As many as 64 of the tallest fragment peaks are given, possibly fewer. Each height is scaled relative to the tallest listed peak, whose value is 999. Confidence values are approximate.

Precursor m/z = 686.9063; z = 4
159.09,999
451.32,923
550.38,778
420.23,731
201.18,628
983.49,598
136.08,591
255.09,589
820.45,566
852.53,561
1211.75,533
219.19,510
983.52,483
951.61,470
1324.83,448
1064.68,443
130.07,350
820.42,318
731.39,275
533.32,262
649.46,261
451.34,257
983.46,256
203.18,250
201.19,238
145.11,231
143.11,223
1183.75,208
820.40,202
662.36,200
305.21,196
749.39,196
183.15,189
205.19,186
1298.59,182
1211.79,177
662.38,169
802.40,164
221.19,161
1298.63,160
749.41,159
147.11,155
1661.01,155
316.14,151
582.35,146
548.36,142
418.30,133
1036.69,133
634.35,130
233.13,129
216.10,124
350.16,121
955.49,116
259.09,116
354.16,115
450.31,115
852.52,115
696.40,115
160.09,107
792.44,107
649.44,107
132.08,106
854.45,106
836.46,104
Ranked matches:
  (+304.21)-K(+304.21)DVIFLPISGLVGTNMK(+304.21) - 98%
PTMs: an iTRAQ 8-plex tag on the N-terminus, an iTRAQ 8-plex tag on K1 and an iTRAQ 8-plex tag on K17
Monoisotopic mass: 2743.6438 Da
Mass error: -17.4 ppm
Interpreted peaks: 451.32 y1 | 852.53 b2 | 1211.75 b5 | 951.61 b3 | 1324.83 b6 | 1064.68 b4 | 305.21 tag ion | 662.38 y10++ | 1661.01 b10-H2O | 582.35 y2 | 1036.69 a4 | 696.40 y3 | 854.45 y5 | 836.46 y5-H2O

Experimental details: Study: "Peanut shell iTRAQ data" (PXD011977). organism=Arachis hypogaea. Conditions of this sample: run type: fraction series; material: shell; extract: high-pH reversed-phase peptide fraction; itraq channels: mixed treatment conditions. Proteins were digested with trypsin. Acquisition was done on TripleTOF 5600.